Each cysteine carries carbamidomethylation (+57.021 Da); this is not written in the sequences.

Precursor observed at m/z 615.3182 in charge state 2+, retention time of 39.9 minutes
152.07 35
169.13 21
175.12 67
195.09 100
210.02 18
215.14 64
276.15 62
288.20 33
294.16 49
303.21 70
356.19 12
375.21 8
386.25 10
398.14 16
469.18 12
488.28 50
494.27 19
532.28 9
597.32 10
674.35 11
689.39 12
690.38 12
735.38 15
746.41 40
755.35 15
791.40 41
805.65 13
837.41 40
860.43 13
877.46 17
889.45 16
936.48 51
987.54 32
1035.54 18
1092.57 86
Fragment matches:
175.12	y1
195.09	b2
276.15	b3-H2O
288.20	y2
294.16	b3
375.21	b4-H2O
488.28	y4
674.35	y6
837.41	y7
936.48	y8
1035.54	y9
1092.57	y10
Peptide call: HGVVYADAELR 0.99
Calculated mass: 1228.6200 Da | Precursor mass error: +1.5 ppm | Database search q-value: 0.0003 | Source protein: Contactin-1a (LOC106561641, A0A1S3KRP3) | Location: 397-407 | Species: Salmo salar | Neutral mass: 1228.622 Da

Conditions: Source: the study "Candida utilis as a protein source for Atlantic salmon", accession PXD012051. Species sampled: Salmo salar. Sample conditions: material: blood plasma. Protease for the digest: trypsin. Note that the instrument was Q Exactive.